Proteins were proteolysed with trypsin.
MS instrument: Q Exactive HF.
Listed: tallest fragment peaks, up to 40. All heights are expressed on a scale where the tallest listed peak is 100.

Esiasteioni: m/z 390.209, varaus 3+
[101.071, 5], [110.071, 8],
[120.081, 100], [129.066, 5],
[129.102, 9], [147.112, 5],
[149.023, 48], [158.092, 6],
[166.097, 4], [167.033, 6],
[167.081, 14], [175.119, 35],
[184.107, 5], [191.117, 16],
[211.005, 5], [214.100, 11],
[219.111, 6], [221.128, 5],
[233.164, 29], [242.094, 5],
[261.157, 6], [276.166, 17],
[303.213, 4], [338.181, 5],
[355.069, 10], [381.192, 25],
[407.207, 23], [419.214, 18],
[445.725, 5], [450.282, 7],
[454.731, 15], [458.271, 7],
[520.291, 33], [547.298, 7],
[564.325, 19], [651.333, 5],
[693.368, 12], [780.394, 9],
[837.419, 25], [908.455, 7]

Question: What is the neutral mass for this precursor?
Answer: It comes to 1167.605 Da, via (m/z − 1.00728) × 3.

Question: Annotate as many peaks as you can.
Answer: int. AG-CO (101.071), immonium F (120.081), int. AG (129.066), y1-NH3 (158.092), y1 (175.119), int. FA-CO (191.117), int. FA (219.111), a2 (233.164), b2 (261.157), y2 (303.213), y5-H2O(2+) (338.181), y7(2+) (419.214), y8-H2O(2+) (445.725), y3 (450.282), y8(2+) (454.731), y4-NH3 (547.298), y4 (564.325), y5 (693.368), y6 (780.394), y7 (837.419), y8 (908.455)

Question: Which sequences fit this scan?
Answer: LFAGSENFKR, 0.99